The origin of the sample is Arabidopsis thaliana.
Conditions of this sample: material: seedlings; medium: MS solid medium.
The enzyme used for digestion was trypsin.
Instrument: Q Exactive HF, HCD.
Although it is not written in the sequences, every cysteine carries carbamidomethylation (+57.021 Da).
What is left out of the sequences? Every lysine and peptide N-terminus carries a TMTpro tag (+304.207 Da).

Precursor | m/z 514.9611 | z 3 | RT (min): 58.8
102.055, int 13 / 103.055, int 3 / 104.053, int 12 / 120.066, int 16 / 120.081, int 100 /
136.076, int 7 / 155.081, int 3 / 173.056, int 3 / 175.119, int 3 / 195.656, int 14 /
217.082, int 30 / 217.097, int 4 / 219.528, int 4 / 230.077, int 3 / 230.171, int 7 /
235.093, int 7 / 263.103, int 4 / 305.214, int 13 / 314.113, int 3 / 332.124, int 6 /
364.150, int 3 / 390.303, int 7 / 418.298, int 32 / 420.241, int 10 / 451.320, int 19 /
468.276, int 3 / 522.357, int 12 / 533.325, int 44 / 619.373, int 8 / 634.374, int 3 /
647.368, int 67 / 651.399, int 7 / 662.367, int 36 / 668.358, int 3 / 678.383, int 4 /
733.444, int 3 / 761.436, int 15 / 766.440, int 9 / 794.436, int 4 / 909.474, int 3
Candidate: DIEVMEAK (confidence 0.99)
Chemical formula: C55[13C]14H117N11[15N]4O21S; Monoisotopic mass: 1541.8620 Da; Error: -0.4 ppm; Matched intensity: 35%; Order not shown by the fragments: none
Interpreted peaks: imm E = 102.06; imm M = 104.05; whole tag = 305.21; internal MEA = 332.12; b1 = 420.24; y1 = 451.32; y2 = 522.36; b2 = 533.33; a3 = 634.37; y3 = 651.40; b3 = 662.37; a4 = 733.44; b4 = 761.44